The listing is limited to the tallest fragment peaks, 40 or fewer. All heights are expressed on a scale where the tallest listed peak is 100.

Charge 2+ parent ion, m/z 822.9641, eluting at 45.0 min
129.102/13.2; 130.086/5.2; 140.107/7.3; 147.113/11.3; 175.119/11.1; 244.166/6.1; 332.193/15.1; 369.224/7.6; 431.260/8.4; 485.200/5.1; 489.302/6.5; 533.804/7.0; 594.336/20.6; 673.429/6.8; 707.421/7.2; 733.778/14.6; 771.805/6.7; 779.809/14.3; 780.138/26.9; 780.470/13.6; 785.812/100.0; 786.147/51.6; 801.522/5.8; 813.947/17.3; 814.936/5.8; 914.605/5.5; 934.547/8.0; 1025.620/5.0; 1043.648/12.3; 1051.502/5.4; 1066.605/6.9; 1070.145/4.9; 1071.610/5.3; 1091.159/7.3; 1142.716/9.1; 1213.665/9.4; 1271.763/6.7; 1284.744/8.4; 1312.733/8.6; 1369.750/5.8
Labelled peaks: y1 (147.11), y5 (489.30), y6 (673.43), y7 (801.52), y8 (914.61), y9 (1043.65), y10 (1142.72), y11 (1271.76), y1-H2O (129.10), y1-NH3 (130.09), b6-H2O (485.20)
Peptide: GSGTAEVELKK(prop)GATLK (85%)
Mass error: +2.6 ppm
Intensity explained: 17%
Cleavages seen: 8 of 15
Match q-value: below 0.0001
From protein: Pyruvate kinase PKM (PKM, P14618)
Residues: 126-141
Precursor neutral mass: 1643.914 Da
Stretches of unproven order: G1-A5, G12-L15

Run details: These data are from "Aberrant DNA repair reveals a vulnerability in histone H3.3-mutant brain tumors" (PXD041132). Sample source (organism): Homo sapiens. The sample: strain: U2OS; material: cells (histone gel bands from total extract). Digestion: trypsin. Instrument: Q Exactive HF (fragmentation by HCD).